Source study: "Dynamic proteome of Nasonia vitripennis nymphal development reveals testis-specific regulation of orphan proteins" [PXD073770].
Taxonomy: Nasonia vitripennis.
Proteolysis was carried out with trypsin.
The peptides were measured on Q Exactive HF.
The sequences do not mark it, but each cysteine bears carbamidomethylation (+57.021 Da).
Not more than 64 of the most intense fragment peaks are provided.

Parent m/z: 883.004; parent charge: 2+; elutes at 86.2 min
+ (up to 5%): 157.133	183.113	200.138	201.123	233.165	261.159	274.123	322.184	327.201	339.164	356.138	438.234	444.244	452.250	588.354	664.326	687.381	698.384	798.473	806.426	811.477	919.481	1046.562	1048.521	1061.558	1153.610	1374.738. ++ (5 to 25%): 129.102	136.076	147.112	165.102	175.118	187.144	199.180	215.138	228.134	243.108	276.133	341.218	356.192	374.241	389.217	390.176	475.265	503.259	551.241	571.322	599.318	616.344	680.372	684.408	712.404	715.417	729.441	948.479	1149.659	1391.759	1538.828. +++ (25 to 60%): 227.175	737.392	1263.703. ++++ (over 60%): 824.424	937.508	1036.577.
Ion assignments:
y1 +R: 175.118
y2 +F: 322.184
y6: 680.372
y7 +G: 737.392
y8 +S: 824.424
y9 +L: 937.508
y10 +V: 1036.577
y11 +I: 1149.659
y12 +N: 1263.703
y13 +Q: 1391.759
y14 +F: 1538.828
b2 +IL: 227.175
b3 +F: 374.241
b5 +QN: 616.344
y13-NH3: 1374.738
y13-H2O++: 687.381
b5-NH3: 599.318
b6-NH3: 712.404
b7-NH3: 811.477
a2: 199.180
internal LS-H2O: 183.113
internal TL-CO: 187.144
internal NI-CO: 200.138
internal LS: 201.123
internal TL: 215.138
internal NI: 228.134
internal LF-CO: 233.165
internal QN: 243.108
internal LF: 261.159
internal FQ: 276.133
internal NIV: 327.201
internal QNI: 356.192
internal LFQ: 389.217
internal FQN: 390.176
internal LFQN: 503.259
Interpretation: ILFQNIVLSGGSTLFR
Estimated probability: 0.99
PTMs: none
Formula: C82H133N21O22
Observed mass: 1763.993 Da